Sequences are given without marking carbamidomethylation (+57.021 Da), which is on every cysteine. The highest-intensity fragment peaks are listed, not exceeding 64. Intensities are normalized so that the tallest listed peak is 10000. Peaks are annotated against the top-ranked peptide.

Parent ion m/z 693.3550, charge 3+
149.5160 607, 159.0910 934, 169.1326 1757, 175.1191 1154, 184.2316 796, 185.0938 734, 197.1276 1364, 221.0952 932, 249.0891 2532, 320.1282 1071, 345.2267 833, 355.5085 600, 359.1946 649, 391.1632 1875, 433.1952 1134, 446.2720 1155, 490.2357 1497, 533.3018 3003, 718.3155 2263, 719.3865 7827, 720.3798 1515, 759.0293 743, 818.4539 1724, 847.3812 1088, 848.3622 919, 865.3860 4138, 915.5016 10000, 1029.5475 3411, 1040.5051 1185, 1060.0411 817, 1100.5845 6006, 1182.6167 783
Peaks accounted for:
  175.1191 y1 +R
  345.2267 y3 +LG
  446.2720 y4 +T
  533.3018 y5 +S
  719.3865 y6 +W
  818.4539 y7 +V
  915.5016 y8 +P
  1029.5475 y9 +N
  1100.5845 y10 +A
  249.0891 b2 +M[Oxidation]T
  320.1282 b3 +A
  391.1632 b4 +A
  490.2357 b5 +V
  718.3155 b8 +GGN
  865.3860 b9 +F
  185.0938 b2-CH4SO
  847.3812 b9-H2O
  848.3622 b9-NH3
  221.0952 a2
  169.1326 int(PV-CO)
  197.1276 int(PV)
  359.1946 int(STLG)
  159.0910 imm. W
Matches: {"M[Oxidation]TAAVGGNFIANPVWSTLGR": "confident, 99%"}
Mods: oxidation on M1; Calculated monoisotopic mass: 2077.0415 Da; Intensity explained: 87%; From protein: Cholesterol oxidase (ASPBRDRAFT_204420, A0A1L9URA2); Species: Aspergillus brasiliensis; Observed mass: 2077.043 Da; Order not fixed by the main ion series: M1-T2, G6-N8, L18-G19

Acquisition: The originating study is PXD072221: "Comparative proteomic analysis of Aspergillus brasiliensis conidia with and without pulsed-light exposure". The sample was obtained from Aspergillus brasiliensis CBS 101740. The sample: strain: CBS 101740; material: conidia; treatment: pulsed light; dose: 1.24 J/cm2. enzyme=trypsin. The spectra were recorded on Q Exactive HF.